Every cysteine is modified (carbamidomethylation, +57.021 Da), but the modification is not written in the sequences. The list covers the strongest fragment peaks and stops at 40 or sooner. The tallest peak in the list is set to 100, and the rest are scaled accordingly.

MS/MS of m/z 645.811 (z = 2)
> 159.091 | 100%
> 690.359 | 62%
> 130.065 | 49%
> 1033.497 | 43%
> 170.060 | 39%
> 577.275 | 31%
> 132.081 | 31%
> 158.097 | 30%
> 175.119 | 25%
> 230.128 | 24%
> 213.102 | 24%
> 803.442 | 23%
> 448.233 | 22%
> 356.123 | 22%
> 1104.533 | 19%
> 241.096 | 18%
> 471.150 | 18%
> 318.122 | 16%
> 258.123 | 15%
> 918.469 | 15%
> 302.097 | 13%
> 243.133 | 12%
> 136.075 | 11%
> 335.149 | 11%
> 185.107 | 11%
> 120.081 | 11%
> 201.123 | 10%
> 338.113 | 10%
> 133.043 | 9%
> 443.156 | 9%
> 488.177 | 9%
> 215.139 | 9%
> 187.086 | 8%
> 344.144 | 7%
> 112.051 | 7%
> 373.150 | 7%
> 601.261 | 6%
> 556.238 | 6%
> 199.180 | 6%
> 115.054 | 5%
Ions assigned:
133.04 → immonium C(cam)
159.09 → immonium W
175.12 → y1+
215.14 → internal IE-CO
230.13 → a2+
243.13 → internal IE
258.12 → b2+
302.10 → internal ADD
318.12 → y2-NH3+
335.15 → y2+
344.14 → internal DDI
373.15 → b3+
448.23 → y3+
488.18 → b4+
577.28 → y4+
601.26 → b5+
690.36 → y5+
803.44 → y6+
918.47 → y7+
1033.50 → y8+
1104.53 → y9+
Suggested sequence: WADDIIELCR
How sure: 99%
Monoisotopic mass: 1289.6074 Da | Share of listed intensity explained: 60% | Bond coverage: 9 of 9 | Neutral mass: 1289.607 Da

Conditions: The analysed material came from Brugia malayi. Sample conditions: material: microfilariae; time: microfilariae; treatment: PNGase F deglycosylation in 18O water; extract: total tryptic peptides (no enrichment). Cleaved with trypsin. Spectra were recorded on Q Exactive using HCD fragmentation.